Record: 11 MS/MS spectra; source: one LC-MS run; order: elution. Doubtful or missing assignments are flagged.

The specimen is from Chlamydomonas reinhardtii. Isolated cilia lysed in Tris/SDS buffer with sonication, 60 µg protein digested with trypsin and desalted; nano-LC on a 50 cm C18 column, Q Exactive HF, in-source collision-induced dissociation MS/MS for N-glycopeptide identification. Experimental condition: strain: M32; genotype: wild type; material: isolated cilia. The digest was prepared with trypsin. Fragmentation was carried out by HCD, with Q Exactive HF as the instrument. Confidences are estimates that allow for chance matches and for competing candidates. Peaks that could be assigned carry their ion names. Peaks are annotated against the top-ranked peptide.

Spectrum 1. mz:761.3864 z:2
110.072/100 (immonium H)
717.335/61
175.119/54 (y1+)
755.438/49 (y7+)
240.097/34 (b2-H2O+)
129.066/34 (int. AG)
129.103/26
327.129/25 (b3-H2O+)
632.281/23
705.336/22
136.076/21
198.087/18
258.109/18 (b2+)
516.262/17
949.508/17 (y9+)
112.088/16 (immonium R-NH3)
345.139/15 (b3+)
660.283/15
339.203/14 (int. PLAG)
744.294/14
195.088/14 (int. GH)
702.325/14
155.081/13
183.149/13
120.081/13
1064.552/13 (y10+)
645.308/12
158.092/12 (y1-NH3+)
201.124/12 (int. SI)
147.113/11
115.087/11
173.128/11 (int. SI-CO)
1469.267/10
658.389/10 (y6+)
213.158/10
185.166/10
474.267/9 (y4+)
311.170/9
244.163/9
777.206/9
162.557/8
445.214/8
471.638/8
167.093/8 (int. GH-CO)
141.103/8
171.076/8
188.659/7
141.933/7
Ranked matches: {"[Acetyl]-SQSIDGHPLAGIER": 0.98}
Mods: acetylation on the N-terminus
Chemical formula: C64H104N20O23
Intensity explained: 53%
Protein: Uncharacterized protein (CHLRE_03g180900v5, A0A2K3DXR2)
Residues: 2-15

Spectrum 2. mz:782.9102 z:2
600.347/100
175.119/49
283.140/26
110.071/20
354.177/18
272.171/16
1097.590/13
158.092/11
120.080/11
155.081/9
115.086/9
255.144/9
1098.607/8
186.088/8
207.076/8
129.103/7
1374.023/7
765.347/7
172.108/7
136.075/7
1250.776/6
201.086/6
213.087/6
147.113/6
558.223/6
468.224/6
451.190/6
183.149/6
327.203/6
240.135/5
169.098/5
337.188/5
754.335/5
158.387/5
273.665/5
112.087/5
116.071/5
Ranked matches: unassigned

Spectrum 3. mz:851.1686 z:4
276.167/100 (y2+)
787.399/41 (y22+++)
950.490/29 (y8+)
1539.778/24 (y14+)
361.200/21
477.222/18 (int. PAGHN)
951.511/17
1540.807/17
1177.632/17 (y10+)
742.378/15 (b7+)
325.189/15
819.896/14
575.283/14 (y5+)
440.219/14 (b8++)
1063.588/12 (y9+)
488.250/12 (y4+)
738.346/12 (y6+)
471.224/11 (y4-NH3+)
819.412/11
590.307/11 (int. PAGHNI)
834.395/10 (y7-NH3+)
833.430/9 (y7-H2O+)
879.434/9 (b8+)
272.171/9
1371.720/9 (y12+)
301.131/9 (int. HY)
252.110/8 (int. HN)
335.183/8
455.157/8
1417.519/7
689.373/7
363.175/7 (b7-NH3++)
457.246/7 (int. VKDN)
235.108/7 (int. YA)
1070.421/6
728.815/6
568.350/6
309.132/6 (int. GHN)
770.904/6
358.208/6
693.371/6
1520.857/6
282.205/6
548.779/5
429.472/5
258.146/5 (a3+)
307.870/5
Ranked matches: {"ADVKDNVHYAEDGSVVYPAGHNIVLYSPDTR": 0.90}
Mods: none
Chemical formula: C150H225N41O50
Intensity explained: 68%
Protein: Uncharacterized protein (CHLRE_04g217914v5, A0A2K3DTF4)
Residues: 16-46

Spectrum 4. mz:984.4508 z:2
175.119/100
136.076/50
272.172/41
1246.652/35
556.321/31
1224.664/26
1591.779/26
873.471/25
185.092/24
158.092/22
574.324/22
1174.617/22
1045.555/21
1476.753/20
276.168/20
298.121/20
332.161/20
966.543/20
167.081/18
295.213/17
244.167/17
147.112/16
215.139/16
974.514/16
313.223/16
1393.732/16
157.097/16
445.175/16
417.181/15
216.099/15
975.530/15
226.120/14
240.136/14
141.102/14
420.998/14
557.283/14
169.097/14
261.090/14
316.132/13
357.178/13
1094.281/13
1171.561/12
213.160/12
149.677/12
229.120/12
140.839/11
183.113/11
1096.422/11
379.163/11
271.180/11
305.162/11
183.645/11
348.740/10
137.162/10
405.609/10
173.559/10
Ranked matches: unknown

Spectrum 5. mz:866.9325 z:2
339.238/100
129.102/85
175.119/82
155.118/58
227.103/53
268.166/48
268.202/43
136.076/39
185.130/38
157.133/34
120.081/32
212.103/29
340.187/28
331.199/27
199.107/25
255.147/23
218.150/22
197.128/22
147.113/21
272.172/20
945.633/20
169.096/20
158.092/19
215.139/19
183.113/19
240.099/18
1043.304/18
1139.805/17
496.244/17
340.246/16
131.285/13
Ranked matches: unidentified

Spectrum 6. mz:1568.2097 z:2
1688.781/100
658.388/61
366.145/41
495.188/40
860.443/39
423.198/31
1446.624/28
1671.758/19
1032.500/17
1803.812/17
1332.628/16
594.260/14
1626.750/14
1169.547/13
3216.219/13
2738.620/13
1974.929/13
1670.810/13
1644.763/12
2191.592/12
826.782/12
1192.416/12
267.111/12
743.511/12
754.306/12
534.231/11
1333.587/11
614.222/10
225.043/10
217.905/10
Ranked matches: unidentified

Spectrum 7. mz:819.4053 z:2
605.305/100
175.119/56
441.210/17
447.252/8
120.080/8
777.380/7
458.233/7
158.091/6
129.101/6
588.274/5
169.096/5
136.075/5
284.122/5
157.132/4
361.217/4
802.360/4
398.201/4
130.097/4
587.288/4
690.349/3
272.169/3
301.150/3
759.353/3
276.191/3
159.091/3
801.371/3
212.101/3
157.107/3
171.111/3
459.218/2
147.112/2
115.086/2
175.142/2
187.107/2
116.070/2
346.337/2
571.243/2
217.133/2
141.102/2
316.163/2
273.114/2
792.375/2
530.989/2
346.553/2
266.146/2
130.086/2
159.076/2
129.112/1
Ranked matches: no peptide assigned

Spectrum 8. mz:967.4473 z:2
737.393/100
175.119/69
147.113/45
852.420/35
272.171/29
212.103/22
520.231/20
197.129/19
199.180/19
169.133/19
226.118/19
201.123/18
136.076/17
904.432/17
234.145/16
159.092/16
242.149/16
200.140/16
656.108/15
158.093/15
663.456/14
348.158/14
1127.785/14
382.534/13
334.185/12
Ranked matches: no peptide assigned

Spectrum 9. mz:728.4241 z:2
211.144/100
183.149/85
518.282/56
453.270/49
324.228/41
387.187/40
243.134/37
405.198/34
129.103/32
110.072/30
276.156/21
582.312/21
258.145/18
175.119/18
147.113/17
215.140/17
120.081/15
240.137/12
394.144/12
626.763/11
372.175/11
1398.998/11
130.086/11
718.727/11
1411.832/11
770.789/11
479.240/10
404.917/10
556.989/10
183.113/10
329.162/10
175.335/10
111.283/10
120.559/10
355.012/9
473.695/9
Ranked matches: unknown

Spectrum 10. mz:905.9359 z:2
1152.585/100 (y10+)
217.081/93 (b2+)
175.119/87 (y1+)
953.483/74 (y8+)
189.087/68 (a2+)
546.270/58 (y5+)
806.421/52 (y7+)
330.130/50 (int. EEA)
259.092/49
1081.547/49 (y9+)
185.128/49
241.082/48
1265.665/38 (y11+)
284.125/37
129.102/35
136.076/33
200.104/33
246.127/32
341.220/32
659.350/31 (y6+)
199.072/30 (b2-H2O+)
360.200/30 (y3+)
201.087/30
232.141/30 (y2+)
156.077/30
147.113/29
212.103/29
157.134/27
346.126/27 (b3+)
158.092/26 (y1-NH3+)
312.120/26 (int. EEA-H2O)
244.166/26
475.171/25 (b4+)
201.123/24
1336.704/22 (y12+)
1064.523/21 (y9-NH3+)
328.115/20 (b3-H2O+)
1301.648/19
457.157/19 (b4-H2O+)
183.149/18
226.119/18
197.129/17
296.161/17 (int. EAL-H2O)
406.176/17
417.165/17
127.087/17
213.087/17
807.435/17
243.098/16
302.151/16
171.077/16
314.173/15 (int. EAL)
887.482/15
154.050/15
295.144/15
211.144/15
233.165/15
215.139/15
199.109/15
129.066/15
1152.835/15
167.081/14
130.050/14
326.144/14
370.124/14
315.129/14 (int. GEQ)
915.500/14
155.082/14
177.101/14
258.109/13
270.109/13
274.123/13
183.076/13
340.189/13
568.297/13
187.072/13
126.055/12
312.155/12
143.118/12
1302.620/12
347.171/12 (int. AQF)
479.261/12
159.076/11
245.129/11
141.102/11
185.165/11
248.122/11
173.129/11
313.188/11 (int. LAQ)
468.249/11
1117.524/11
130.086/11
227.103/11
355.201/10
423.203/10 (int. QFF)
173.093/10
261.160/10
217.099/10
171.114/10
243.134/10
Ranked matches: {"SEEEALAQFFLGEQGR": 0.99}
Mods: none
Chemical formula: C79H119N21O28
Intensity explained: 45%

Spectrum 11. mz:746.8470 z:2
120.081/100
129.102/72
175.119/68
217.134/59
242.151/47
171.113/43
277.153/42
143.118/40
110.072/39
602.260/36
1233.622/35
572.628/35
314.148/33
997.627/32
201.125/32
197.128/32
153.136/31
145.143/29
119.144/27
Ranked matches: no reliable match